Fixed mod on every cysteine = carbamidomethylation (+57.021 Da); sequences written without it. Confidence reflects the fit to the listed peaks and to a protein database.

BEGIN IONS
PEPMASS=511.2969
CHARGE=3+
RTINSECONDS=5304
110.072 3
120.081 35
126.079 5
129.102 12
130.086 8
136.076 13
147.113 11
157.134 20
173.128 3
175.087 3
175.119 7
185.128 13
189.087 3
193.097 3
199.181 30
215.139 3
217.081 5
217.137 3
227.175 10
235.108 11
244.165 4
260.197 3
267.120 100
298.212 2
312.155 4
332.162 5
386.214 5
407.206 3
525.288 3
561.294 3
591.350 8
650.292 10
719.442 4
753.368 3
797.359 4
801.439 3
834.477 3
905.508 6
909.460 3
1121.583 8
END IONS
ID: LLALSEADKPYAIK 99%
PTMs: none | Calculated mass: 1530.8657 Da | Cleavages seen: 9 of 13 | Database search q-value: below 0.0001 | Precursor neutral mass: 1530.869 Da | Residues whose order the peaks leave open: S5-E6, P10-A12
Peaks accounted for: y1-H2O (129.10); y1-NH3 (130.09); imm. Y (136.08); y1 (147.11); a2 (199.18); b2 (227.18); y2 (260.20); b3 (298.21); internal-PYA (332.16); y10 2+ (561.29); y5 (591.35); y6 (719.44); y7 (834.48); y8 (905.51); y10 (1121.58)

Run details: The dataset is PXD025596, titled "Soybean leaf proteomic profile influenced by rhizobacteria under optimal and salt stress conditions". The sample was prepared from Glycine max. Conditions of this sample: material: leaf; setting: growth chamber, vermiculite; time: 28 days after planting. Cleaved with trypsin. Mass spectrometer used: Q Exactive HF.